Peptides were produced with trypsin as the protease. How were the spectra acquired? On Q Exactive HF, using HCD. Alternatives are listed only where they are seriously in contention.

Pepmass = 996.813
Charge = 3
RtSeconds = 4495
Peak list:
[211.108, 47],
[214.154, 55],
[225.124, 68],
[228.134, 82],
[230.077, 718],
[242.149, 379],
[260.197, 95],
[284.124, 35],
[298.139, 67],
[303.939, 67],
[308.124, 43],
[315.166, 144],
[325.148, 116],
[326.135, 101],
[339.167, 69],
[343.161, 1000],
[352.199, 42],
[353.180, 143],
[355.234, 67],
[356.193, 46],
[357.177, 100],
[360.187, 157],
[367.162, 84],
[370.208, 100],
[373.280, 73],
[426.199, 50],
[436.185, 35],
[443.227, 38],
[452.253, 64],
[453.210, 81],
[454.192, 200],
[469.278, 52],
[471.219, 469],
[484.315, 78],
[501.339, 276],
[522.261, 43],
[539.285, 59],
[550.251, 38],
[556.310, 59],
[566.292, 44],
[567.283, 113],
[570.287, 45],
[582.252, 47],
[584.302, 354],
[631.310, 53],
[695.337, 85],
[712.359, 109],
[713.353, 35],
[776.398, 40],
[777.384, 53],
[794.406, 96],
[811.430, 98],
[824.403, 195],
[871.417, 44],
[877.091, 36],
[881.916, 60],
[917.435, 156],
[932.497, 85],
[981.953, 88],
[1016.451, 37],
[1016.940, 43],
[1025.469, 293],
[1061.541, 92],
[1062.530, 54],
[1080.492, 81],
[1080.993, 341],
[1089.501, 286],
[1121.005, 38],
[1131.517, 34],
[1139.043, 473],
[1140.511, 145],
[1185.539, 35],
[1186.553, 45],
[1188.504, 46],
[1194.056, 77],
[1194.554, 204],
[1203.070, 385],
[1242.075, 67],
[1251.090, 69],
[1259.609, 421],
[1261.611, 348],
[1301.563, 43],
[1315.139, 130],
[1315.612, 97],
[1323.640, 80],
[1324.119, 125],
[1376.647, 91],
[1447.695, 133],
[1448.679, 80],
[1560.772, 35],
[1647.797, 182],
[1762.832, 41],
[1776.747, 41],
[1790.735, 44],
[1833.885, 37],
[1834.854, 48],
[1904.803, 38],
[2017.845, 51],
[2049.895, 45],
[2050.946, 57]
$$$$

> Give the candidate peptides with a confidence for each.
* NDLQLQVQSEADSLADAEERC[Carbamidomethyl]DQLIK, almost certain

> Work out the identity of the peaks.
214.154: internal-LQ-CO
228.134: internal-QV
230.077: b2+
242.149: internal-LQ
260.197: y2+
315.166: a3+
325.148: b3-H2O+
326.135: b3-NH3+
343.161: b3+
355.234: internal-LQL
356.193: internal-QVQ
357.177: internal-DLQ
370.208: internal-QLQ
373.280: y3+
443.227: a4+
453.210: b4-H2O+
454.192: b4-NH3+
469.278: internal-QLQV
471.219: b4+
484.315: y4-NH3+
501.339: y4+
556.310: a5+
566.292: b5-H2O+
567.283: b5-NH3+
584.302: b5+
631.310: y10++
695.337: b6-NH3+
712.359: b6+
776.398: y6+
794.406: b7-NH3+
811.430: b7+
824.403: y14++
881.916: y15++
917.435: y16++
932.497: y7+
981.953: y17++
1025.469: y18++
1061.541: y8+
1080.492: y19-H2O++
1080.993: y19-NH3++
1089.501: y19++
1139.043: y20++
1194.056: y21-H2O++
1194.554: y21-NH3++
1203.070: y21++
1251.090: y22-NH3++
1259.609: y22++
1261.611: y10+
1323.640: y23++
1376.647: y11+
1447.695: y12+
1560.772: y13+
1647.797: y14+
1762.832: y15+